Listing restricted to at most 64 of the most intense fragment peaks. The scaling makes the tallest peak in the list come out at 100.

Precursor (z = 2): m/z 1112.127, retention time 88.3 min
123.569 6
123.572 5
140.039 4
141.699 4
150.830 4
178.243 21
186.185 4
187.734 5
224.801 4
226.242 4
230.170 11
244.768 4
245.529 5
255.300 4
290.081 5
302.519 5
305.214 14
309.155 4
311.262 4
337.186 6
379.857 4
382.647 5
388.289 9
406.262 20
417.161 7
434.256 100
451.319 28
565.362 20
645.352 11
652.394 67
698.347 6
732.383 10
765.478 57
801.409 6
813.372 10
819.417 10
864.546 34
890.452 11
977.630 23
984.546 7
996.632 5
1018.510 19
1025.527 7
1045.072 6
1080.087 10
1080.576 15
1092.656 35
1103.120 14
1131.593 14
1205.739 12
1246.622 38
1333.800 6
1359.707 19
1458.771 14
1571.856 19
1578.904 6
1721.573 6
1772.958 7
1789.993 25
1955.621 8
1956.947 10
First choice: (tmtpro)-EPNSSAQIDIVISNK(tmtpro) - 0.99
Modified residues: a TMTpro tag on the N-terminus and a TMTpro tag on K15
Calculated monoisotopic mass: 2222.2404 Da
Share of listed intensity explained: 73%
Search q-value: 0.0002
Protein match: Trifunctional purine biosynthetic protein adenosine-3 (GART, P22102)
Position in protein: 830-844
Protein's organism: Homo sapiens
Observed mass: 2222.239 Da
Residues whose order the peaks leave open: P2-N3
Ion assignments: 451.319 = y1, 565.362 = y2, 652.394 = y3, 765.478 = y4, 864.546 = y5, 977.630 = y6, 1092.656 = y7, 1205.739 = y8, 1333.800 = y9, 1578.904 = y12, 1789.993 = y14, 434.256 = b1, 645.352 = b3, 732.383 = b4, 819.417 = b5, 890.452 = b6, 1018.510 = b7, 1131.593 = b8, 1246.622 = b9, 1359.707 = b10, 1458.771 = b11, 1571.856 = b12, 801.409 = b5-H2O, 406.262 = a1, 1103.120 = parent-H2O 2+, 305.214 = tag ion

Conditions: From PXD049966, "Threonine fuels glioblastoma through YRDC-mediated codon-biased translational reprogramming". organism=Homo sapiens. Experimental condition: strain: GSC456; material: glioblastoma stem cells; health: glioblastoma; fraction: 04. Digestion protease: trypsin. Instrument used: Orbitrap Fusion Lumos. Fragmentation used: HCD.